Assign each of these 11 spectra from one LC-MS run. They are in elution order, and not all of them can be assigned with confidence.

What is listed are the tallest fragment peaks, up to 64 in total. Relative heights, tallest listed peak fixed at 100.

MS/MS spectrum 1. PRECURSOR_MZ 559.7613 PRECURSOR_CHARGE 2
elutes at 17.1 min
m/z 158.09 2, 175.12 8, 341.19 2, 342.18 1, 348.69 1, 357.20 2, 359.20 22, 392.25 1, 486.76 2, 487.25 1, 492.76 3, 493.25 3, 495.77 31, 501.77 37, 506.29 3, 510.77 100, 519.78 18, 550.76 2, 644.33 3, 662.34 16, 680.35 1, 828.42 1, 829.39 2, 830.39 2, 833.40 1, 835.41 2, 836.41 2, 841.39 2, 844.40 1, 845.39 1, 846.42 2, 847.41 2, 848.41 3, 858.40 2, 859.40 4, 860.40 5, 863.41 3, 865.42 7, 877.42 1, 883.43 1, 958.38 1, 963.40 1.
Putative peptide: (tmtpro)-SNSS(ph)PSR
Confidence: 35%
Close rivals: something unlisted - 65%
Neutral mass: 1117.508 Da
Explained peaks: y1-NH3 = 158.09, y1 = 175.12, y3-H2O = 341.19, y3-NH3 = 342.18, y3 = 359.20, b1 = 392.25, b2 = 506.29, precursor-H3PO4++ = 510.77, precursor-H2O++ = 550.76, b4-H3PO4 = 662.34, b6-H3PO4 = 846.42

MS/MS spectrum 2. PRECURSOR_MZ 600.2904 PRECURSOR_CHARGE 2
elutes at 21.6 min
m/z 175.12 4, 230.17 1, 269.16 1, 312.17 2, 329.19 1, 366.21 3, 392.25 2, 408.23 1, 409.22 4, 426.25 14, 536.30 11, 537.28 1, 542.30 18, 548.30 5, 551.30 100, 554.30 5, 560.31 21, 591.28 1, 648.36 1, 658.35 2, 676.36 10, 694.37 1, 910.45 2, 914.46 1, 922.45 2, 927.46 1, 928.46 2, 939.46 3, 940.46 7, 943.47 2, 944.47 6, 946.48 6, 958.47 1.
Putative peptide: (tmtpro)-SS(ph)SQPPGR
Confidence: 55%
Close rivals: (tmtpro)-SSS(ph)QPPGR - 40%
Taxon: Homo sapiens
Neutral mass: 1198.566 Da
Explained peaks for the first candidate: y1 = 175.12, y3-NH3 = 312.17, y3 = 329.19, b1 = 392.25, y4-H2O = 408.23, y4-NH3 = 409.22, y4 = 426.25, y5-NH3 = 537.28, b3-H3PO4 = 548.30, precursor-H3PO4++ = 551.30, y5 = 554.30, precursor-H2O++ = 591.28, b4-H3PO4 = 676.36

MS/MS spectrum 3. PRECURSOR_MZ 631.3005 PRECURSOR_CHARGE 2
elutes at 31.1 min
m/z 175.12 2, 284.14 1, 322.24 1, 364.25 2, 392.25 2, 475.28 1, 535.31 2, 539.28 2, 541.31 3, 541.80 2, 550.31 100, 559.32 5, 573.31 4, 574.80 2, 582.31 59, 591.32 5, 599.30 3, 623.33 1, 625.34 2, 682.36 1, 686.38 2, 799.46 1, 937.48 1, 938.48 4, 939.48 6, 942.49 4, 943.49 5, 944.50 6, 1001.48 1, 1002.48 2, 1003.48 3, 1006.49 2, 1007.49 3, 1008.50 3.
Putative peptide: (tmtpro)-SM(ox)PNLGS(ph)R
Confidence: 90%
Share of listed intensity explained: 31%
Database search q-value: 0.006
Taxon: Homo sapiens
Neutral mass: 1260.586 Da
Order taken from the database: P3-S7
Explained peaks: y1 = 175.12, a1 = 364.25, b1 = 392.25, b2-CH4SO = 475.28, b2 = 539.28, precursor-H3PO4++ = 582.31, precursor-CH4SO++ = 599.30, y6-H3PO4 = 625.34, b4-CH4SO = 686.38, b5-CH4SO = 799.46

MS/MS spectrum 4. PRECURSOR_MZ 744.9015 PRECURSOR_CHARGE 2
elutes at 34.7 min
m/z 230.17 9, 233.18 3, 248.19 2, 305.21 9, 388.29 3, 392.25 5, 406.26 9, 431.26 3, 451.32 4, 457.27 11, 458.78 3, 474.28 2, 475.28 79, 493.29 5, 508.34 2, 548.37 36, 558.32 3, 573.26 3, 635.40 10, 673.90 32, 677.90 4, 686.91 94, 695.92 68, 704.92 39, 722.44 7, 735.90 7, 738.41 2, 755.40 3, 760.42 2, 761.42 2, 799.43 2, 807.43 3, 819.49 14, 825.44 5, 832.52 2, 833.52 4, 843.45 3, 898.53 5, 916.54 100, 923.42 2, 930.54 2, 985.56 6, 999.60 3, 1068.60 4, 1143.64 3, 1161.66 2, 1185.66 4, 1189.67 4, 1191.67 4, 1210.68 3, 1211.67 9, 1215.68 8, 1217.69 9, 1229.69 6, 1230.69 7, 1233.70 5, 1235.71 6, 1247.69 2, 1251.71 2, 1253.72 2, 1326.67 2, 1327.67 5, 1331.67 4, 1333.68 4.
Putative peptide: (tmtpro)-TS(ph)PPSSPK(tmtpro)
Confidence: 99%
Share of listed intensity explained: 52%
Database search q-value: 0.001
Taxon: Homo sapiens
Neutral mass: 1487.788 Da
Order taken from the database: none
Explained peaks: tag ion = 305.21, b1 = 406.26, y1 = 451.32, y6++ = 458.78, b2-H3PO4 = 475.28, y2 = 548.37, b2 = 573.26, y3 = 635.40, precursor-H3PO4++ = 695.92, y4 = 722.44, precursor-H2O++ = 735.90, y5 = 819.49, b6-H3PO4 = 843.45, y6-H2O = 898.53, y6 = 916.54, b6-H2O = 923.42, y7-H3PO4 = 985.56

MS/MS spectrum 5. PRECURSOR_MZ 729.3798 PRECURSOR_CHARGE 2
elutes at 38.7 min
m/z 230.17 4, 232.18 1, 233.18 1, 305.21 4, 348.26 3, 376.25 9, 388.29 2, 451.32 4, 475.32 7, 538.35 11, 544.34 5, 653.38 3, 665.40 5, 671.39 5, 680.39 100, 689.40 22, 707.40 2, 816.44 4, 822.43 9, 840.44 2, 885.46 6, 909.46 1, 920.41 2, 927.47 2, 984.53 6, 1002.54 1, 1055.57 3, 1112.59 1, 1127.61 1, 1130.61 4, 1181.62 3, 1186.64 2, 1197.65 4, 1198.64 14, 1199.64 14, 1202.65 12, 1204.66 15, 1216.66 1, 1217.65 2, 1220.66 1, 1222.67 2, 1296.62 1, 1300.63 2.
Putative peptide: (tmtpro)-AVS(ph)YDSK(tmtpro)
Confidence: 98%
Share of listed intensity explained: 58%
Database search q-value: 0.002
Taxon: Homo sapiens
Neutral mass: 1456.745 Da
Order taken from the database: none
Explained peaks: tag ion = 305.21, a1 = 348.26, b1 = 376.25, y1 = 451.32, b2 = 475.32, y2 = 538.35, b3-H3PO4 = 544.34, y3 = 653.38, precursor-H3PO4++ = 680.39, b4-H3PO4 = 707.40, y4 = 816.44, b5-H3PO4 = 822.43, y5-H3PO4 = 885.46, b6-H3PO4 = 909.46, b5 = 920.41, y6-H3PO4 = 984.53

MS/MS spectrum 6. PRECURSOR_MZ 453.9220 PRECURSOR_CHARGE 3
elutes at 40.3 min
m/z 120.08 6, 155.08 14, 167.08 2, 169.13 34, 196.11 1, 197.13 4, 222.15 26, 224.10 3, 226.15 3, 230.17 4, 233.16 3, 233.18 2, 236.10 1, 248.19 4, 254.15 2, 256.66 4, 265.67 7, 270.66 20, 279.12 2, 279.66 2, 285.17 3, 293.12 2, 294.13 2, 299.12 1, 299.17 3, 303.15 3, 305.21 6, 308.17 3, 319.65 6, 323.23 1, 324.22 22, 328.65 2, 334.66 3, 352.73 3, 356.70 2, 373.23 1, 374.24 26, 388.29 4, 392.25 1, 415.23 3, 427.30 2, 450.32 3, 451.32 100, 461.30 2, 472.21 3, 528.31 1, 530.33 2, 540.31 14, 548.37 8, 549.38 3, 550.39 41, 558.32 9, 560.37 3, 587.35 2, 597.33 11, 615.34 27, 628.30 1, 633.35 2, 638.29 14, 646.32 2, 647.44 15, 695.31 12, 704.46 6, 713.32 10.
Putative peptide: (tmtpro)-S(ph)PSGPVK(tmtpro)
Confidence: 99%
Share of listed intensity explained: 60%
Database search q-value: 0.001
Taxon: Homo sapiens
Neutral mass: 1358.744 Da
Order taken from the database: P2-S3
Explained peaks: internal GP = 155.08, internal PV-CO = 169.13, internal PV = 197.13, internal GPV = 254.15, tag ion = 305.21, y3++ = 324.22, y4++ = 352.73, y1 = 451.32, b1 = 472.21, y2 = 550.39, b3-H3PO4 = 558.32, b4-H3PO4 = 615.34, a3 = 628.30, b3-H2O = 638.29, y3 = 647.44, b4-H2O = 695.31, y4 = 704.46, b4 = 713.32

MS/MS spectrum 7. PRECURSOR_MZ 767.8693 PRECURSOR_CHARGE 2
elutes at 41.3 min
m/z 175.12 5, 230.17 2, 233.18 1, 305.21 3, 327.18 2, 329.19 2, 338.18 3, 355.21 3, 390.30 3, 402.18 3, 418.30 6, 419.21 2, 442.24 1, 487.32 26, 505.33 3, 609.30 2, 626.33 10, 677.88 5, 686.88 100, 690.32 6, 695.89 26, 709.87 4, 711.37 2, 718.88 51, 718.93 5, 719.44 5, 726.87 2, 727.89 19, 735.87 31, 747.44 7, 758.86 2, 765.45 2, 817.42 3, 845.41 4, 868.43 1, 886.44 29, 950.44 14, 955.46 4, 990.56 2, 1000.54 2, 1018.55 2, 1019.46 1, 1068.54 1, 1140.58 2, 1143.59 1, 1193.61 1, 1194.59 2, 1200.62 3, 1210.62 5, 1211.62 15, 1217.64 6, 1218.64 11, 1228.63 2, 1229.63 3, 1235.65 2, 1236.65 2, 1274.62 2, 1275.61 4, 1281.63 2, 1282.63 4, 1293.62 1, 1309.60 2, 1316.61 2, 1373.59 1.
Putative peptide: (tmtpro)-LS(ph)PYPSSPM(ox)R
Confidence: 99%
Share of listed intensity explained: 44%
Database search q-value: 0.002
Taxon: Homo sapiens
Neutral mass: 1533.724 Da
Order taken from the database: P3-Y4, P5-S7, P8-M9
Explained peaks: y1 = 175.12, tag ion = 305.21, y3-CH4SO = 355.21, a1 = 390.30, y3-NH3 = 402.18, b1 = 418.30, y3 = 419.21, y4-CH4SO = 442.24, b2-H3PO4 = 487.32, y6-CH4SO = 626.33, y6 = 690.32, precursor-H3PO4++ = 718.88, precursor-CH4SO++ = 735.87, b4-H3PO4 = 747.44, precursor-H2O++ = 758.86, a4 = 817.42, b4 = 845.41, y8-CH4SO = 886.44, y8 = 950.44, b7-H3PO4 = 1018.55, y9-H3PO4 = 1019.46

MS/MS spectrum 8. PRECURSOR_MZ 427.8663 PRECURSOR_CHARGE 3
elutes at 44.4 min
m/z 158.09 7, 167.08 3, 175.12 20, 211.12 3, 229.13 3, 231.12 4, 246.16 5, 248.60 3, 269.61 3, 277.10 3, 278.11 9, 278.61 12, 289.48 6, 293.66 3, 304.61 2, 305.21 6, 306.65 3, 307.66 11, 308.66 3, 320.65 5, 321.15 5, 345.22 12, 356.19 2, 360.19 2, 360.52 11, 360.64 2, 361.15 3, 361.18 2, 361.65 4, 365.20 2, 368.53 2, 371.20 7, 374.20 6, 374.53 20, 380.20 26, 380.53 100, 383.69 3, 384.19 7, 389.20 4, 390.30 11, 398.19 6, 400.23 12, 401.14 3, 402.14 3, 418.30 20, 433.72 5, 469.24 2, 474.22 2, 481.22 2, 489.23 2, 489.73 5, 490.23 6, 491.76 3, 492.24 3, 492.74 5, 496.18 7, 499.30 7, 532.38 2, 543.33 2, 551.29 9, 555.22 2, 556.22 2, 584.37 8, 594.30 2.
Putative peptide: not identified
Neutral mass: 1280.577 Da

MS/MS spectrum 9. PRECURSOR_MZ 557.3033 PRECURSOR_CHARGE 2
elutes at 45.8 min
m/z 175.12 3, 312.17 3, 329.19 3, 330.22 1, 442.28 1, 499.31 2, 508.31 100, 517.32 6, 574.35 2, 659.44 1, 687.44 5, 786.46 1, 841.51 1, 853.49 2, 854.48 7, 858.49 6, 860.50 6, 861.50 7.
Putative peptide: (tmtpro)-S(ph)LSLPGR
Confidence: 55%
Close rivals: (tmtpro)-SLS(ph)LPGR - 40%
Taxon: Homo sapiens
Neutral mass: 1112.592 Da
Explained peaks for the first candidate: y1 = 175.12, y3-NH3 = 312.17, y3 = 329.19, y4 = 442.28, precursor-H3PO4++ = 508.31, b3-H3PO4 = 574.35, b4-H3PO4 = 687.44, b6-H3PO4 = 841.51

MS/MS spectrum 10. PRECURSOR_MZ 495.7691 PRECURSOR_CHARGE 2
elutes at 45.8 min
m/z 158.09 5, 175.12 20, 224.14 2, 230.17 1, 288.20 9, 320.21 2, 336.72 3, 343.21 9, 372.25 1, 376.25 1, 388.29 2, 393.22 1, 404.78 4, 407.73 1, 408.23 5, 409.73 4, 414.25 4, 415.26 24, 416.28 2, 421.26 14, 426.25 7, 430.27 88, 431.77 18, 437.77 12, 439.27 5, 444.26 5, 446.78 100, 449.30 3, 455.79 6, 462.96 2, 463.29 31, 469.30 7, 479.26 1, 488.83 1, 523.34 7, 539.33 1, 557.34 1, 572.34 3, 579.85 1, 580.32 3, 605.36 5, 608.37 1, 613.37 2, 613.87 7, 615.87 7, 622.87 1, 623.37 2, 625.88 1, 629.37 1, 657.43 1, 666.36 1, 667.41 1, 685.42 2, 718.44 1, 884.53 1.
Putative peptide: no reliable match
Neutral mass: 989.524 Da

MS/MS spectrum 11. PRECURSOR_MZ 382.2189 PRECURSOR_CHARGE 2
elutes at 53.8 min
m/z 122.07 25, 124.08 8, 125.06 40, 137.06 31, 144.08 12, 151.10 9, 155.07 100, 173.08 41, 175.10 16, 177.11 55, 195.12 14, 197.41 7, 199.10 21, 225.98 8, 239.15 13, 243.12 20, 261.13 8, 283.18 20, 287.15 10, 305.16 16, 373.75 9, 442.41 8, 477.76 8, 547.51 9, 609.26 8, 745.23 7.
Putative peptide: no confident match
Neutral mass: 762.423 Da

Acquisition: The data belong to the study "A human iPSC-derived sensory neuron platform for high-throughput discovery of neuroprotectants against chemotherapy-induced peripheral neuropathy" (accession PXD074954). Sample from Homo sapiens. Recorded for this sample: run type: fraction series; extract: Fe-NTA phosphopeptide enrichment; fraction: 20. The enzyme used for digestion was trypsin. Instrument: Orbitrap Ascend; fragmentation: HCD.